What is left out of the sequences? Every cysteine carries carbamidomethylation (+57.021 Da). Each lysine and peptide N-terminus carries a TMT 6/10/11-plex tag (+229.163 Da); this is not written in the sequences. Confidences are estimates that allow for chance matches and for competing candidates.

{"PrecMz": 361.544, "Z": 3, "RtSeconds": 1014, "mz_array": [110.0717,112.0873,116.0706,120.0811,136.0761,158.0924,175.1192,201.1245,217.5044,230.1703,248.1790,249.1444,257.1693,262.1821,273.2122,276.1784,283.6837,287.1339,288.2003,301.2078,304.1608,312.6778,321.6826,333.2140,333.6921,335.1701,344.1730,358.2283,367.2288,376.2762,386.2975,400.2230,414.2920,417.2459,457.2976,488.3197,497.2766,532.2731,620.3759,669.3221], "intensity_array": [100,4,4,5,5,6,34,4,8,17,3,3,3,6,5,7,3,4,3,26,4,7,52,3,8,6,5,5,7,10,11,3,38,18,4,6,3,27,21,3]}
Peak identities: 110.0717 -> imm. H; 112.0873 -> imm. R-NH3; 158.0924 -> y1-NH3; 175.1192 -> y1; 230.1703 -> tag ion; 273.2122 -> a1; 276.1784 -> b3²⁺; 287.1339 -> y2-NH3; 301.2078 -> b1; 304.1608 -> y2; 333.6921 -> b4²⁺; 335.1701 -> y5²⁺; 386.2975 -> a2; 400.2230 -> y3-NH3; 414.2920 -> b2; 417.2459 -> y3; 532.2731 -> y4
Candidate sequences:
* AIHDLER	0.99
Molecular formula: C44[13C]4H80N13[15N]O14
Theoretical neutral mass: 1081.6083 Da
Backbone bonds with an ion: 6 of 6
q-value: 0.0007
Protein: Nucleosome assembly protein 1-like 3 (Nap1l3, Q924R9)
Protein positions: 131-137
Protein's organism: Rattus norvegicus
Measured neutral mass: 1081.610 Da

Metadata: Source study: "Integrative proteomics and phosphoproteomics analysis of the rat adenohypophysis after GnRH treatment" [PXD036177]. Material from Rattus norvegicus was analysed. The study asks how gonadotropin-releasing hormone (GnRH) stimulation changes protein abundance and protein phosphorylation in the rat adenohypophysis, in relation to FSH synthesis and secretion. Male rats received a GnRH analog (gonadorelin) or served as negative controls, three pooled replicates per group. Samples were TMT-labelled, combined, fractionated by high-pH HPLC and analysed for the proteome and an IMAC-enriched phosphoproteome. Recorded for this sample: material: adenohypophysis; multiplexed conditions: negative control and GnRH (gonadorelin) treated. Digestion: trypsin. Measured on Q Exactive HF (HCD).